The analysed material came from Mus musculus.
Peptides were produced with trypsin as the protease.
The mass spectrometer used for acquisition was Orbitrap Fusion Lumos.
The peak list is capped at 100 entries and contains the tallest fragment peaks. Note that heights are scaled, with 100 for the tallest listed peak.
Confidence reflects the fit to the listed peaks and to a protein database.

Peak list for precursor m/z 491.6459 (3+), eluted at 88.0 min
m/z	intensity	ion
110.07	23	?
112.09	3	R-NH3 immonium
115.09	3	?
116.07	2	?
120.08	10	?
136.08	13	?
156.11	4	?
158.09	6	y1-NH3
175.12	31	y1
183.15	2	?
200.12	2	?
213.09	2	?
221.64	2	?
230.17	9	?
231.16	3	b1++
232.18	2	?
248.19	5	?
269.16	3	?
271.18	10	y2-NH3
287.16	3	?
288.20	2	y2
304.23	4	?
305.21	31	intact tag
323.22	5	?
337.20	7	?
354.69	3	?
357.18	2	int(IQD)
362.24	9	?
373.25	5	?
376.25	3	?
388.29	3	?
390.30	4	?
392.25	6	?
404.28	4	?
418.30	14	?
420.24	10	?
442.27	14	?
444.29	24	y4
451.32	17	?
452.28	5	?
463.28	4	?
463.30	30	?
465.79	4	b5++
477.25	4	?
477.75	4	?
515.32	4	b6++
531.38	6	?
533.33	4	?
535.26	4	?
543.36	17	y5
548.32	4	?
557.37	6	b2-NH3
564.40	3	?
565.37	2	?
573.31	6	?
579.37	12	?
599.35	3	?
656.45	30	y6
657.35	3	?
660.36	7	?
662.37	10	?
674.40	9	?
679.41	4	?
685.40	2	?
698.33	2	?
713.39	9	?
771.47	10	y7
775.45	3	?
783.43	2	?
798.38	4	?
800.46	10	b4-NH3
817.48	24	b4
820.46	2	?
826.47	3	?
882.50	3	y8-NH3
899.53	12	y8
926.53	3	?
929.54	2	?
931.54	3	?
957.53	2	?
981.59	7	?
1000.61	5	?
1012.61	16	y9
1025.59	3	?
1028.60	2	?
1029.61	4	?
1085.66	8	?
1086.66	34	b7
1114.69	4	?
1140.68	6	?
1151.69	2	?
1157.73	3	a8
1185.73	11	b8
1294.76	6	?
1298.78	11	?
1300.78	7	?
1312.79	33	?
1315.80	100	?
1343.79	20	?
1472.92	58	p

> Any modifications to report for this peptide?
Yes, modified as follows: a TMTpro tag on the N-terminus.

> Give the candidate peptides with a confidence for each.
(tmtpro)-RIQDIVGVLR
Estimated probability: 99%